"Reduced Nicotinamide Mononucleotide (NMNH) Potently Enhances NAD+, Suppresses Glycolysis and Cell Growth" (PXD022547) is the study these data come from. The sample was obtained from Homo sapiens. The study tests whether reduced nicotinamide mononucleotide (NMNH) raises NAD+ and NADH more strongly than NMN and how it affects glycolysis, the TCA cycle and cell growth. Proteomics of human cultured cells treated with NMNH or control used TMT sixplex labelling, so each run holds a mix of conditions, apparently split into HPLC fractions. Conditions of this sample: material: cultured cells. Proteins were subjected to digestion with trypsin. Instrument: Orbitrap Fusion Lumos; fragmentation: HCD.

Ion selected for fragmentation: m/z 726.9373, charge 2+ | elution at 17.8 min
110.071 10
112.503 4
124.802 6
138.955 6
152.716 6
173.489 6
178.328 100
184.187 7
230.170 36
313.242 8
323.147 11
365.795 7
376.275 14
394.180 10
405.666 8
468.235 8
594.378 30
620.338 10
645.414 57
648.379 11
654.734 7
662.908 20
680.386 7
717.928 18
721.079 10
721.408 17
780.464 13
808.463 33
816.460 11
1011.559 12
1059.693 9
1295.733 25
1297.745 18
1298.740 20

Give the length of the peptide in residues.
Length: 11 residues.

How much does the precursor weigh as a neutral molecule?
A neutral mass of 1451.860 Da follows from (m/z − 1.00728) × 2.

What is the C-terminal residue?
That is lysine (K).

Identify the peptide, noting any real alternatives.
AGHGAGK[TMT6plex]PTAK[TMT6plex]
Assignment confidence: very high, 99%

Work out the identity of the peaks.
110.071 = Imm-H, 230.170 = intact tag, 323.147 = b4, 376.275 = y1, 394.180 = b5, 594.378 = y8++, 645.414 = y4, 662.908 = y9++, 717.928 = prec-H2O++, 780.464 = a7, 808.463 = b7, 1059.693 = y6

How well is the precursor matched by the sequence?
Theoretical m/z = 726.9380, thus error = -1.0 ppm.

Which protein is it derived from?
Prolyl endopeptidase (PREP, P48147), residues 678 to 688.